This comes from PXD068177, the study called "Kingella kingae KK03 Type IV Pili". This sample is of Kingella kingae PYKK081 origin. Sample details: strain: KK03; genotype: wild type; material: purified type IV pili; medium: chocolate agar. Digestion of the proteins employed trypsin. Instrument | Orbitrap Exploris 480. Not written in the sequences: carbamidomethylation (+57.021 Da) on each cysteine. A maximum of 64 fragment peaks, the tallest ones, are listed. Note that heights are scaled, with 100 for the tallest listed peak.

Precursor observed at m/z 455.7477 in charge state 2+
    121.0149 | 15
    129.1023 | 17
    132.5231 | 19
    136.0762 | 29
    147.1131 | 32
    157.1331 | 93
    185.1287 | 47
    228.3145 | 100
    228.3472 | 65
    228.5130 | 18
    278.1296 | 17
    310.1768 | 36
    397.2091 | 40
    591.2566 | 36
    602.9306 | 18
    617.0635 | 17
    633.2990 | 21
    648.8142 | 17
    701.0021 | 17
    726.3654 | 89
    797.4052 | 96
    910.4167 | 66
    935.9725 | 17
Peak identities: 147.1131 [y1] | 310.1768 [y2] | 397.2091 [y3] | 726.3654 [y6] | 797.4052 [y7] | 185.1287 [b2] | 129.1023 [y1-H2O] | 157.1331 [a2] | 136.0762 [imm Y]
ID: LADTLSYK - 99%
Mods: none; Elemental formula: C41H67N9O14; Monoisotopic mass: 909.4807 Da; Intensity explained: 52%; Cleavages seen: 5 of 7; From protein: Outer membrane cobalamin receptor protein (NCTC10529_01356, A0AAX2J408); Residues: 281-288; Taxon: Kingella kingae